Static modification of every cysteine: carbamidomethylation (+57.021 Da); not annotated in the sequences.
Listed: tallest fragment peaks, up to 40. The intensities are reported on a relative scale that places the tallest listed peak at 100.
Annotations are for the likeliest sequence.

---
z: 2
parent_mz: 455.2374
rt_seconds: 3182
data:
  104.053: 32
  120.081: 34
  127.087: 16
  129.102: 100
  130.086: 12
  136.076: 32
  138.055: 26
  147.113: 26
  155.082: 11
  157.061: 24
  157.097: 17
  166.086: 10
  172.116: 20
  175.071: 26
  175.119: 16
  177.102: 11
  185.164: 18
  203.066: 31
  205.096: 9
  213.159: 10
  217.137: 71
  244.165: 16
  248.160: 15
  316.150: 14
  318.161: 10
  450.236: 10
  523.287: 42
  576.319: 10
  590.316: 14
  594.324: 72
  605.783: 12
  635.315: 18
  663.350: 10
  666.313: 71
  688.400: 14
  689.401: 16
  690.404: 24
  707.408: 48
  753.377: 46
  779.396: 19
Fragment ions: {"y1 +K": 147.113, "y5": 523.287, "y6 +A": 594.324, "y7 +L": 707.408, "b2 +SD": 203.066, "b3 +L": 316.150, "y1-H2O": 129.102, "y1-NH3": 130.086, "a2": 175.071, "immonium Y": 136.076}
Putative IDs:
1) SDLAGYGVK (prob. 99%)
Intensity explained: 39% | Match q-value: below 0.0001 | Neutral mass: 908.460 Da | Residues whose order the peaks leave open: S1-D2, G5-V8

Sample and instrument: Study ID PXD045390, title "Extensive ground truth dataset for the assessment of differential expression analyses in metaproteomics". Enzyme: trypsin. The mass spectrometer used was Orbitrap Exploris 480, with HCD as the fragmentation method.